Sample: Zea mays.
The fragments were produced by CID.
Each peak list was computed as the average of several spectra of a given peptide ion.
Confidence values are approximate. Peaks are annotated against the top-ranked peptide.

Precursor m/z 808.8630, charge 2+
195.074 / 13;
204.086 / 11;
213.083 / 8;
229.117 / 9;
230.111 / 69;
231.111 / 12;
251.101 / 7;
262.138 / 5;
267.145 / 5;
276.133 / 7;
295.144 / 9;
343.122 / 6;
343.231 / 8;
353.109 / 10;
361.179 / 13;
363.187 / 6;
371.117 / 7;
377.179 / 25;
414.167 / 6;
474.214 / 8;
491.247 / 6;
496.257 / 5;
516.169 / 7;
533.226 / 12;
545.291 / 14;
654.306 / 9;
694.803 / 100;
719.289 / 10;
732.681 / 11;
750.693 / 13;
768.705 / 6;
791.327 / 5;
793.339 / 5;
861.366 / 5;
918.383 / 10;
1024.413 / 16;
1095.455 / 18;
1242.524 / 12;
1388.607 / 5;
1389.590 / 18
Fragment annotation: 361.18 -> y3; 533.23 -> y5; 719.29 -> y7; 861.37 -> y9; 918.38 -> y10; 1388.61 -> y14; 694.80 -> y14 2+; 229.12 -> b2; 276.13 -> int(FGA)
Best candidate: VEPPEFGAAADGDADR
P(correct): 0.90
Modified residues: none
Chemical formula: C68H101N19O27
Intensity explained: 32%
Backbone bonds with an ion: 6 of 15